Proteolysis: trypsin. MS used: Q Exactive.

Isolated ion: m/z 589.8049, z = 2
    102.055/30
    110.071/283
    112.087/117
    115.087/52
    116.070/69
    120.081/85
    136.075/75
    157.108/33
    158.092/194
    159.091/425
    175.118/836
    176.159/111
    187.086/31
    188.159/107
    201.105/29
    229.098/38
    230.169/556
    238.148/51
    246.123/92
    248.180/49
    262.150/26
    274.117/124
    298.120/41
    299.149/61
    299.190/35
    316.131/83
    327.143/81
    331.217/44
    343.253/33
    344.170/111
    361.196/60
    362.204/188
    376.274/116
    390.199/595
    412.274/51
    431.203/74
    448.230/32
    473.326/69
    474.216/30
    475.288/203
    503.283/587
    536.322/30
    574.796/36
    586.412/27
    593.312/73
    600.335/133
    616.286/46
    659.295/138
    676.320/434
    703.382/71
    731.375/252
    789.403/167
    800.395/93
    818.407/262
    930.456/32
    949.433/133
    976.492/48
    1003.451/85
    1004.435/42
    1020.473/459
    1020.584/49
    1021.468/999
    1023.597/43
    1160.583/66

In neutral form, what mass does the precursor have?
The neutral mass is 1177.595 Da, from (m/z − 1.00728) × 2.

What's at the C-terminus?
It is arginine (R).

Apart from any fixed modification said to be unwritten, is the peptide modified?
Yes, specifically a TMT 6/10/11-plex tag on the N-terminus and carbamidomethylation on C1.

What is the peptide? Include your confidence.
(+229.16)-C(+57.02)IPMSWR, probability 0.99

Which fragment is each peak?
- imm(R-17), 112.087
- y(1)-18, 157.108
- y(1)-17, 158.092
- imm(W), 159.091
- y(1), 175.118
- int. PM-28, 201.105
- int. PM, 229.098
- tag ion, 230.169
- int. SW-28, 246.123
- int. SW, 274.117
- int. PMS-18, 298.120
- int. PMS, 316.131
- y(2)-17, 344.170
- y(2), 361.196
- a(1), 362.204
- b(1), 390.199
- y(3)-17, 431.203
- y(3), 448.230
- a(2), 475.288
- b(2), 503.283
- b(3), 600.335
- y(5)-17, 659.295
- y(5), 676.320
- a(4), 703.382
- b(4), 731.375
- y(6), 789.403
- b(5)-18, 800.395
- b(5), 818.407